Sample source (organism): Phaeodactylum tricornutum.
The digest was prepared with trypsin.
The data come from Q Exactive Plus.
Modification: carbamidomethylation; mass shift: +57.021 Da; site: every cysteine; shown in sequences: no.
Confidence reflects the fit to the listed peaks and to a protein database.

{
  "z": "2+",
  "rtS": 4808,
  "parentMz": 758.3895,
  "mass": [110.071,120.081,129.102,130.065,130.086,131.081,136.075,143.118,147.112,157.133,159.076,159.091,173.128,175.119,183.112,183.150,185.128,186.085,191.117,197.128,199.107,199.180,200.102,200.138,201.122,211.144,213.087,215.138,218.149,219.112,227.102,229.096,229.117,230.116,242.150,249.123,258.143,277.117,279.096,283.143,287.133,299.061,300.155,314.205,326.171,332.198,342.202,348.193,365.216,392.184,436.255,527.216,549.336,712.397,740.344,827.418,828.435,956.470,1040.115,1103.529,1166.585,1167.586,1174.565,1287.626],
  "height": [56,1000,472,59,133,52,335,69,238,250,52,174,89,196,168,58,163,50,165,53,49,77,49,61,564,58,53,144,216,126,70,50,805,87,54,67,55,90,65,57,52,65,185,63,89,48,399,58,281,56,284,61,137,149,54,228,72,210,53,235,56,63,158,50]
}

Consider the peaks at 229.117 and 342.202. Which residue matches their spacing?
The difference is 113.085, which corresponds to leucine or isoleucine (L/I), residue mass 113.084.

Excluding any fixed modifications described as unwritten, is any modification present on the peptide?
No modification to report.

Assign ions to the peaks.
- 120.081: imm. F
- 229.117: b2
- 201.122: a2
- 129.102: y1-H2O
- 342.202: b3
- 136.075: imm. Y
- 436.255: y4
- 365.216: y3
- 157.133: int. LA-CO
- 147.112: y1
- 1103.529: y9
- 827.418: y7
- 218.149: y2
- 956.470: y8
- 300.155: int. DLA
- 191.117: int. AF-CO
- 185.128: int. LA
- 1174.565: y10
- 712.397: y6
- 549.336: y5
- 130.086: y1-NH3
- 219.112: int. AF
- 277.117: int. FE
- 249.123: int. FE-CO
- 279.096: int. DY
- 314.205: a3
- 200.138: y2-H2O
- 348.193: y3-NH3

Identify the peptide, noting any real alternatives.
- LDLAFEDYLAFAK, 99%

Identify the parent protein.
Uncharacterized protein (PHATRDRAFT_33928, B7FU92), residues 195 to 207.

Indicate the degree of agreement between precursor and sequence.
Theoretical m/z 758.3901; mass error -0.8 ppm.

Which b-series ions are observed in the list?
b2 and b3.